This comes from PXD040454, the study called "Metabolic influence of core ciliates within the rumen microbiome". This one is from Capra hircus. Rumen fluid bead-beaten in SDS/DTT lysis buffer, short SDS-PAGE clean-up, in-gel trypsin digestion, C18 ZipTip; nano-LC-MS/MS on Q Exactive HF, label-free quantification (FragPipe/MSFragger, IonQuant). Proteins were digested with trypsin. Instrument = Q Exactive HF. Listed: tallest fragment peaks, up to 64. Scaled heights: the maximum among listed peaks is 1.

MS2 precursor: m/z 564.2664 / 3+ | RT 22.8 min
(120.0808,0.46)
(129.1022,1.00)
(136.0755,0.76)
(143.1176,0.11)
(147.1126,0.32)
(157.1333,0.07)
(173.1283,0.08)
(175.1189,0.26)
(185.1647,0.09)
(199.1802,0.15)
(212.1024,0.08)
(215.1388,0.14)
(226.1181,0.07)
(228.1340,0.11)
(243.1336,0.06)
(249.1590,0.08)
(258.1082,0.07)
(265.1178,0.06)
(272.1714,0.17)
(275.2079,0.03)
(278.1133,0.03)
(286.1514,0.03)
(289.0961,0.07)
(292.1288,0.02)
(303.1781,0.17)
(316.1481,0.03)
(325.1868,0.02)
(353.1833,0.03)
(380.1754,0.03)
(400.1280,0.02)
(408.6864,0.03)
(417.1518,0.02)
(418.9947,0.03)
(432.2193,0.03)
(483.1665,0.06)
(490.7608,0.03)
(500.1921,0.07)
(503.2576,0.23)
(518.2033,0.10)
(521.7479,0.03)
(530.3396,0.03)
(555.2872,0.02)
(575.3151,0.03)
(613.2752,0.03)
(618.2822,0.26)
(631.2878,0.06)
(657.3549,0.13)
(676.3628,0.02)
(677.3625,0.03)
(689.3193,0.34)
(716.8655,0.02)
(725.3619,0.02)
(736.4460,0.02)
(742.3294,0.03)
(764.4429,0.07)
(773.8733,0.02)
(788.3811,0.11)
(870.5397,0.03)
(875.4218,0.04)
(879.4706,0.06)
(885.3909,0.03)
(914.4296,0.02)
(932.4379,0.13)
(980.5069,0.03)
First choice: QC[Carbamidomethyl]QTLQGSVADAEQR
Probability correct: 0.99
Next best: none
PTMs: carbamidomethylation on C2 | Chemical formula: C66H111N23O27S | Explained intensity: 31% | Bond coverage: 13 of 14 | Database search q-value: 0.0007
Peak identities: 175.1189 = y1; 258.1082 = internal-ADA; 286.1514 = y2-NH3; 289.0961 = b2; 303.1781 = y2; 400.1280 = b3-NH3; 417.1518 = b3; 432.2193 = y3; 500.1921 = b4-H2O; 503.2576 = y4; 518.2033 = b4; 521.7479 = y10-H2O 2+; 613.2752 = b5-H2O; 618.2822 = y5; 631.2878 = b5; 689.3193 = y6; 788.3811 = y7; 875.4218 = y8; 885.3909 = b8-H2O; 914.4296 = y9-H2O; 932.4379 = y9